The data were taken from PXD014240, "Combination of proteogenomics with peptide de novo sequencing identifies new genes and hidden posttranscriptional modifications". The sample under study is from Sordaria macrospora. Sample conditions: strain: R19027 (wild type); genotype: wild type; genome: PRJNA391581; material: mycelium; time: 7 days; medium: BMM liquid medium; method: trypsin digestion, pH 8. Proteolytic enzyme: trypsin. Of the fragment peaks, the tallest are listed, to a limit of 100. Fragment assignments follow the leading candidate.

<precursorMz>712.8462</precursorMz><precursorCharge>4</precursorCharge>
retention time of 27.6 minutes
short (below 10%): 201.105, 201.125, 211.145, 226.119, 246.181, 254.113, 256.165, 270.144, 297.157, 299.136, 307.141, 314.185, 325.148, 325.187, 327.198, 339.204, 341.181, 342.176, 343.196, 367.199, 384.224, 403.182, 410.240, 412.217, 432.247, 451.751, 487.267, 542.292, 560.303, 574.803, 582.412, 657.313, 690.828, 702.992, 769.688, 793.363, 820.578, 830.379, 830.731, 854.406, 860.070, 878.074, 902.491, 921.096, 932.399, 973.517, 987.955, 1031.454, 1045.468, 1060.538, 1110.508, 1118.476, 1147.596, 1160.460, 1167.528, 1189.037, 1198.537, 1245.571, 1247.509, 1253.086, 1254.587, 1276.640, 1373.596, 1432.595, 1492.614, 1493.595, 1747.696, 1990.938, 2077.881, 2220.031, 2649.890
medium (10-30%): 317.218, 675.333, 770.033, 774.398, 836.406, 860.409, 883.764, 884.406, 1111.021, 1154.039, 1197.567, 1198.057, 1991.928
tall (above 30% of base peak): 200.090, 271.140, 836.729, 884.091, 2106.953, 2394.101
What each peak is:
| m/z | ion |
|---|---|
| 201.125 | internal LS |
| 246.181 | y2 |
| 254.113 | b3-NH3 |
| 256.165 | internal AAL |
| 271.140 | b3 |
| 317.218 | y3 |
| 325.148 | b4-NH3 |
| 325.187 | y9+++ |
| 342.176 | b4 |
| 343.196 | internal KVD |
| 384.224 | internal QAAL |
| 403.182 | internal SSLD |
| 432.247 | y4 |
| 451.751 | y8++ |
| 487.267 | y9++ |
| 542.292 | b6 |
| 560.303 | y5 |
| 657.313 | y6-H2O |
| 675.333 | y6 |
| 702.992 | y19+++ |
| 769.688 | y21+++ |
| 774.398 | y7 |
| 836.406 | y23+++ |
| 860.070 | y24+++ |
| 860.409 | y24+++ M+1 |
| 883.764 | y25+++ |
| 884.091 | y25+++ M+1 |
| 902.491 | y8 |
| 973.517 | y9 |
| 987.955 | y18-NH3++ |
| 1045.468 | y19-NH3++ |
| 1110.508 | y20++ |
| 1147.596 | y11 |
| 1154.039 | y21++ |
| 1189.037 | y22-NH3++ |
| 1197.567 | y22++ |
| 1245.571 | y23-NH3++ |
| 1276.640 | y12 |
| 1991.928 | y18 |
| 2106.953 | y19 |
| 2220.031 | y20 |
| 2394.101 | y22 |
Best hit: AQAALSSLDSNNREDESSAKVDQDAVK (confident, 99%)
PTMs: none | Intensity explained: 65% | Backbone bonds with an ion: 18 of 26 | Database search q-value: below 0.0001 | Order taken from the database: A1-Q2, S10-D15, V26-K27